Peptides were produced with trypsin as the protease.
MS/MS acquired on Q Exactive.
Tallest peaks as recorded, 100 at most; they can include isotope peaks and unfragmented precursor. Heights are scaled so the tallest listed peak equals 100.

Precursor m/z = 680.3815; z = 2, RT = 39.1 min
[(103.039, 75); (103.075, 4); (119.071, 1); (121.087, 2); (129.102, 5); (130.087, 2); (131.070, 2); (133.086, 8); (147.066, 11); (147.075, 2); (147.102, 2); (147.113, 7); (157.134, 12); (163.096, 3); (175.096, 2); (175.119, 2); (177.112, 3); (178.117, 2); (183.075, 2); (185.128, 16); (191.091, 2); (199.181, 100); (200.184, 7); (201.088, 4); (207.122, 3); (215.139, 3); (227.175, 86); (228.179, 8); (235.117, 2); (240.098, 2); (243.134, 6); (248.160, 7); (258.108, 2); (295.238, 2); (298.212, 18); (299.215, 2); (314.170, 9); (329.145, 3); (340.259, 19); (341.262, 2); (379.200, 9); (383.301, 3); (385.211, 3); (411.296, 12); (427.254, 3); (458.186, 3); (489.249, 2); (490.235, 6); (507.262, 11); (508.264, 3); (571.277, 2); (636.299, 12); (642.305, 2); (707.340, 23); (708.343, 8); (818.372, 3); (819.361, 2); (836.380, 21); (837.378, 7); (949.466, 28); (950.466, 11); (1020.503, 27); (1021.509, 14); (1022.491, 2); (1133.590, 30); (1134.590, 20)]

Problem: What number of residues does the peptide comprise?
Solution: Length: 12 residues.

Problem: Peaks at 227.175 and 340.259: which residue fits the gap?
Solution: Delta = 113.084; match: leucine or isoleucine (L/I) (residue mass 113.084).

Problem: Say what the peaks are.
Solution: 147.113 y1 +K | 248.160 y2 +T | 379.200 y3 +M | 507.262 y4 +Q | 636.299 y5 +E | 707.340 y6 +A | 836.380 y7 +E | 949.466 y8 +L | 1020.503 y9 +A | 1133.590 y10 +L | 227.175 b2 +II | 340.259 b3 +L | 411.296 b4 +A | 129.102 y1-H2O | 130.087 y1-NH3 | 489.249 y4-H2O | 490.235 y4-NH3 | 818.372 y7-H2O | 819.361 y7-NH3 | 199.181 a2 | 383.301 a4 | 157.134 internal-LA-CO | 183.075 internal-EA-H2O | 185.128 internal-LA | 201.088 internal-EA | 215.139 internal-LE-CO | 240.098 internal-EQ-H2O | 243.134 internal-LE | 258.108 internal-EQ | 298.212 internal-ILA | 314.170 internal-ALE | 329.145 internal-AEQ | 385.211 internal-ALEA | 427.254 internal-LALE | 458.186 internal-EAEQ | 200.184 a2 isotope | 228.179 b2 isotope | 299.215 internal-ILA isotope | 341.262 b3 isotope | 508.264 y4 isotope | 708.343 y6 isotope | 837.378 y7 isotope | 950.466 y8 isotope | 1021.509 y9 isotope | 1134.590 y10 isotope

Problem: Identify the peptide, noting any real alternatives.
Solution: IILALEAEQMTK
Conf.: 99%
Alternative assignments: -